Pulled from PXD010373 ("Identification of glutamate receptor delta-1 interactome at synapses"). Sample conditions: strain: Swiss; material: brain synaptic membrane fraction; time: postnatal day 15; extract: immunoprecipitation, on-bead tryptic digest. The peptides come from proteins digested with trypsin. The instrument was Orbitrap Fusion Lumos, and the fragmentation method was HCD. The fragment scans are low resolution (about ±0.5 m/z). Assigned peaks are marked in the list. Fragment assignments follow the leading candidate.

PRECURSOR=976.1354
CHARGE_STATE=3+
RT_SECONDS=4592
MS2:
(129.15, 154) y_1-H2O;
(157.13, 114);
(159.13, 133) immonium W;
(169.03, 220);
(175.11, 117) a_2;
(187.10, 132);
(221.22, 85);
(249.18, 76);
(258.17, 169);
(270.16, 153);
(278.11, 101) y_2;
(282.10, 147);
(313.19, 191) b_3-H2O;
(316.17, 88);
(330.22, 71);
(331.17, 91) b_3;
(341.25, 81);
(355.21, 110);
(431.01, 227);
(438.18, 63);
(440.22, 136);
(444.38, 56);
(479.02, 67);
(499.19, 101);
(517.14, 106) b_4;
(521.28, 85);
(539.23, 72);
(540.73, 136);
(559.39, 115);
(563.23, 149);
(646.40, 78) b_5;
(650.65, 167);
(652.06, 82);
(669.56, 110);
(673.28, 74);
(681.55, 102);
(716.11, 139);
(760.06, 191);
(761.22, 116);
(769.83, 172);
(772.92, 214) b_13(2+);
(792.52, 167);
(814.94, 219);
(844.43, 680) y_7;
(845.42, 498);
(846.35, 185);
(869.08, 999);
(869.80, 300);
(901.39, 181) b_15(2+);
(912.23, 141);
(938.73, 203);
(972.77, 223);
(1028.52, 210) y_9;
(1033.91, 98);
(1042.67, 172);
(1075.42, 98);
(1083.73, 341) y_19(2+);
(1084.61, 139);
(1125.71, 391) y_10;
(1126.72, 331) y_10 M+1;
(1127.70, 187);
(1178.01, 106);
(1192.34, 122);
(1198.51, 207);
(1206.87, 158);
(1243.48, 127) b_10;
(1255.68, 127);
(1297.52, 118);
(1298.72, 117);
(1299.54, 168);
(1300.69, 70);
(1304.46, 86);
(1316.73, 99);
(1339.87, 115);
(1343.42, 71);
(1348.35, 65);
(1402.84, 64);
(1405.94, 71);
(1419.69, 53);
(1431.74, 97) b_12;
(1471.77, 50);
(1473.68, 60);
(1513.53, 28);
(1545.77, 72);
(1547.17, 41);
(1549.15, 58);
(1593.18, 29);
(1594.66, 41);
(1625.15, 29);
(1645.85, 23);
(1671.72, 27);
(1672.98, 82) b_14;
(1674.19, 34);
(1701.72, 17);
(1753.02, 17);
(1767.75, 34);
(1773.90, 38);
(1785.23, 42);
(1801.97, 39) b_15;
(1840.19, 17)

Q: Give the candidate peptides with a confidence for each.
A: TTQWEDPRTQGMIQEPALPPGWEMK 0.99